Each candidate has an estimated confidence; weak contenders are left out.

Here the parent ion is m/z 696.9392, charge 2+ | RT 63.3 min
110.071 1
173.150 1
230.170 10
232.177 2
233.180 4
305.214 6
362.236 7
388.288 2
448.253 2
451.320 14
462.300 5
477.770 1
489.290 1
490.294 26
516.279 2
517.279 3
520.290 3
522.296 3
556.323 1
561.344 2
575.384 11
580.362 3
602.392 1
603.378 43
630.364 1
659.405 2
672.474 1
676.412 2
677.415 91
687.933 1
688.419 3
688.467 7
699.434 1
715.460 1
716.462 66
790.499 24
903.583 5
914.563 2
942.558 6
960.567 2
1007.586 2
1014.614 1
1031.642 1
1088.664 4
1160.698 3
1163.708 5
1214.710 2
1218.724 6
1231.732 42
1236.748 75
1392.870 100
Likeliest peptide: [+304.2071]-GQILPEK[+304.2071], 99%
Monoisotopic mass: 1391.8633 Da
Precursor mass error: +0.4 ppm
Matched intensity: 69%
Backbone bonds with an ion: 6 of 6
Neutral mass: 1391.864 Da
Residues whose order the peaks leave open: none
Peak labels: y1 at 451.320, y2 at 580.362, y3 at 677.415, y4 at 790.499, y5 at 903.583, y6 at 1031.642, b1 at 362.236, b2 at 490.294, b3 at 603.378, b4 at 716.462, b6 at 942.558, y3-18 at 659.405, y6-17 at 1014.614, b4-17 at 699.434, a2 at 462.300, a3 at 575.384, a4 at 688.467, a6 at 914.563, prec-18^2+ at 687.933, prec-17^2+ at 688.419, prec at 1392.870, cleaved tag at 305.214

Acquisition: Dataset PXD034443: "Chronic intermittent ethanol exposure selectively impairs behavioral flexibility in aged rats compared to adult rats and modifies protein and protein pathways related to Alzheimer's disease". Sample from Rattus norvegicus. Sample details: material: hippocampus; time: young adult (8 weeks old at start); tmt mix: ethanol gavage and water gavage rats; fraction: 7. Protein cleavage by trypsin. MS instrument: Q Exactive HF.